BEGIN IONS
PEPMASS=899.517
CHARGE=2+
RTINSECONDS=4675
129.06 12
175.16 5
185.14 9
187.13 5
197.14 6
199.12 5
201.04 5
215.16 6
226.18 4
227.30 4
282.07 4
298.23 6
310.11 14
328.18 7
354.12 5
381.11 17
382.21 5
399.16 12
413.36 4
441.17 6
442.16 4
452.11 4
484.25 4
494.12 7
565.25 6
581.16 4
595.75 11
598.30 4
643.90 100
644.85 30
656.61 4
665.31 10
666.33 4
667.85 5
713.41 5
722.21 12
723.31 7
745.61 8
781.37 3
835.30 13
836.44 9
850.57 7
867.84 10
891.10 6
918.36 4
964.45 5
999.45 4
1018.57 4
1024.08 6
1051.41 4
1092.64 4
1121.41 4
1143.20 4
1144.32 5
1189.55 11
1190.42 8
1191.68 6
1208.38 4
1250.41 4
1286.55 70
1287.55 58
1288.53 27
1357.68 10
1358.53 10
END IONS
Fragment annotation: 175.16: y1 | 665.31: y6 | 722.21: y7 | 835.30: y8 | 964.45: y9 | 1092.64: y10 | 1189.55: y11 | 595.75: y11++ | 1286.55: y12 | 643.90: y12++ | 1357.68: y13 | 215.16: b2 | 328.18: b3 | 441.17: b4 | 197.14: b2-H2O | 310.11: b3-H2O | 187.13: a2 | 413.36: a4 | 484.25: a5 | 666.33: y6 isotope | 723.31: y7 isotope | 836.44: y8 isotope | 1190.42: y11 isotope | 1287.55: y12 isotope | 1358.53: y13 isotope
Best hit: LTILAPPQELGPPPAQR
Est. probability: 99%
Mods: none
Calculated mass: 1797.0149 Da
Explained intensity: 60%
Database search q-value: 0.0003
Precursor neutral mass: 1797.019 Da
Order not shown by the fragments: L1-T2, P12-Q16

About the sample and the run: The sample is from Xenopus laevis. Experimental condition: material: egg extract; extract: biotinylated H3.3 N-terminal tail peptide pull-down, streptavidin beads. The digest was prepared with trypsin. Instrument = Orbitrap Fusion; fragmentation = HCD. Fragment m/z values are accurate only to about 0.5.